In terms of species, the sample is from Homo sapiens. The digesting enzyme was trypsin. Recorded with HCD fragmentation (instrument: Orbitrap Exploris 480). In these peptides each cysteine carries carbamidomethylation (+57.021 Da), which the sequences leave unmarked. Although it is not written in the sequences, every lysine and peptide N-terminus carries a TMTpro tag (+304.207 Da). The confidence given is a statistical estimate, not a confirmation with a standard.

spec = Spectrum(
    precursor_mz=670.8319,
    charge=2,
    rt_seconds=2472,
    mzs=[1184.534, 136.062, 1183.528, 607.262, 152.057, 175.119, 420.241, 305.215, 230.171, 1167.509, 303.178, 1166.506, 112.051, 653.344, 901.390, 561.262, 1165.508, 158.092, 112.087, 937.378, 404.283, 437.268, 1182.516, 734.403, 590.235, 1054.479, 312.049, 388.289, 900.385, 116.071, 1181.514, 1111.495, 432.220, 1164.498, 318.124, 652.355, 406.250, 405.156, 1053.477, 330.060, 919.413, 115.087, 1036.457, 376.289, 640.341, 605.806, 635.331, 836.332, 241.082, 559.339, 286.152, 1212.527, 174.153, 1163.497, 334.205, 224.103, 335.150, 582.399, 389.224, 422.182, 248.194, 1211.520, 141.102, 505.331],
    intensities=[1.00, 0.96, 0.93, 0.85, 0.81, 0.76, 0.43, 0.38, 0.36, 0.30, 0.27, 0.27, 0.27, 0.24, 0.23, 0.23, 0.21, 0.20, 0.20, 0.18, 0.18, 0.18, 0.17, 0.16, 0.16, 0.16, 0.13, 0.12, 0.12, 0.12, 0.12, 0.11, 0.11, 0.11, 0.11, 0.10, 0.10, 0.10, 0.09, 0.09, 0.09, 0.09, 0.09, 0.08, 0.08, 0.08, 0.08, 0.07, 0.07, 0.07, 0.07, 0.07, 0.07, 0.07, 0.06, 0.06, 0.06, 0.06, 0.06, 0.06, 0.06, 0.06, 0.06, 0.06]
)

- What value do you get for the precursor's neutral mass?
  By the relation M = (m/z − 1.00728) × 2, M is 1339.649 Da.

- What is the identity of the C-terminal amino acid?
  R = arginine.

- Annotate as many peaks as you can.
  607.26 y5; 175.12 y1; 305.22 tag ion; 158.09 y1-NH3; 112.09 imm. R-NH3; 937.38 y8; 404.28 b1; 734.40 b4; 590.24 y5-NH3; 318.12 y2-NH3; 405.16 y3-NH3; 376.29 a1; 836.33 y7; 335.15 y2; 422.18 y3; 505.33 b2

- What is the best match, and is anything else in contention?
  {"VTNDNASCR": "confident, 99%"}